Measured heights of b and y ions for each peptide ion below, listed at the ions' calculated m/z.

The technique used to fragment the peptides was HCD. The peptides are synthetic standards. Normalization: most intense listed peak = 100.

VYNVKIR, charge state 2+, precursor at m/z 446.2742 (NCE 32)
    175.1190 (25%) = y1
    258.1868 (3%) = y4(2+)
    263.1390 (15%) = b2
    288.2030 (10%) = y2
    315.2083 (18%) = y5(2+)
    377.1819 (11%) = b3
    396.7400 (45%) = y6(2+)
    416.2980 (32%) = y3
    476.2504 (1%) = b4
    515.3664 (35%) = y4
    629.4093 (100%) = y5
    792.4727 (30%) = y6

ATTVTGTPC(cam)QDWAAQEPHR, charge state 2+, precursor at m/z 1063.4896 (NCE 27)
    175.1190 (6%) = y1
    274.1397 (4%) = b3
    373.2082 (6%) = b4
    409.2306 (36%) = y3
    474.2558 (5%) = b5
    538.2732 (16%) = y4
    632.3250 (7%) = b7
    666.3318 (10%) = y5
    737.3689 (19%) = y6
    747.8307 (41%) = y12(2+)
    798.3546 (10%) = y13(2+)
    808.4060 (11%) = y7
    826.8654 (14%) = y14(2+)
    877.3892 (20%) = y15(2+)
    926.9234 (6%) = y16(2+)
    977.4472 (10%) = y17(2+)
    994.4854 (22%) = y8
    1109.5123 (12%) = y9
    1132.4939 (4%) = b11
    1237.5708 (7%) = y10
    1494.6543 (100%) = y12
    1595.7019 (5%) = y13
    1652.7234 (15%) = y14
    1753.7711 (14%) = y15

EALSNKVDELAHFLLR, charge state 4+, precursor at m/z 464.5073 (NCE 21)
    175.1190 (1%) = y1
    201.0870 (2%) = b2
    274.6814 (1%) = y4(2+)
    288.2030 (1%) = y2
    314.1711 (1%) = b3
    333.5309 (1%) = y8(3+)
    343.2108 (2%) = y5(2+)
    371.8732 (1%) = y9(3+)
    378.7294 (2%) = y6(2+)
    401.2871 (1%) = y3
    404.8960 (1%) = y10(3+)
    435.2714 (4%) = y7(2+)
    447.5944 (5%) = y11(3+)
    485.6087 (18%) = y12(3+)
    499.7927 (6%) = y8(2+)
    514.6193 (100%) = y13(3+)
    548.3555 (2%) = y4
    552.3140 (30%) = y14(3+)
    557.3062 (31%) = y9(2+)
    575.9930 (3%) = y15(3+)
    606.8404 (6%) = y10(2+)
    670.8879 (1%) = y11(2+)
    685.4144 (1%) = y5
    727.9094 (1%) = y12(2+)
    756.4515 (1%) = y6
    771.4254 (1%) = y13(2+)
    857.4363 (1%) = b8

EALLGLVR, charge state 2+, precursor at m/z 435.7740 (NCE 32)
    175.1190 (18%) = y1
    201.0870 (19%) = b2
    274.1874 (7%) = y2
    314.1711 (5%) = b3
    387.2714 (7%) = y3
    427.2551 (6%) = b4
    444.2929 (100%) = y4
    557.3770 (59%) = y5
    670.4610 (24%) = y6

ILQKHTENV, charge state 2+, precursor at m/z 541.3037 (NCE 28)
    227.1754 (52%) = b2
    232.1292 (37%) = y2
    425.7427 (23%) = b7(2+)
    428.2196 (20%) = y7(2+)
    482.7642 (60%) = b8(2+)
    484.7616 (100%) = y8(2+)
    727.3734 (55%) = y6
    855.4319 (93%) = y7
    968.5160 (36%) = y8

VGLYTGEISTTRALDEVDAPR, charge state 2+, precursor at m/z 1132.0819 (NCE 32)
    175.1190 (19%) = y1
    270.1812 (6%) = b3
    272.1717 (12%) = y2
    343.2088 (100%) = y3
    557.3042 (8%) = y5
    686.3468 (58%) = y6
    772.4073 (9%) = y14(2+)
    985.4949 (12%) = y9
    1082.5476 (5%) = y20(2+)
    1122.5677 (15%) = b11
    1577.8170 (49%) = b15
    1706.8595 (5%) = b16
    1805.9280 (7%) = b17
    1920.9550 (61%) = b18

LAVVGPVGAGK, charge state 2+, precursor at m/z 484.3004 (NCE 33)
    147.1128 (9%) = y1
    185.1284 (71%) = b2
    204.1343 (4%) = y2
    264.6606 (3%) = y6(2+)
    275.1714 (5%) = y3
    284.1969 (34%) = b3
    293.1714 (2%) = y7(2+)
    332.1928 (19%) = y4
    342.7056 (2%) = y8(2+)
    383.2653 (2%) = b4
    392.2398 (3%) = y9(2+)
    431.2613 (3%) = y5
    528.3140 (24%) = y6
    585.3355 (100%) = y7
    684.4039 (69%) = y8
    783.4723 (34%) = y9
    854.5094 (15%) = y10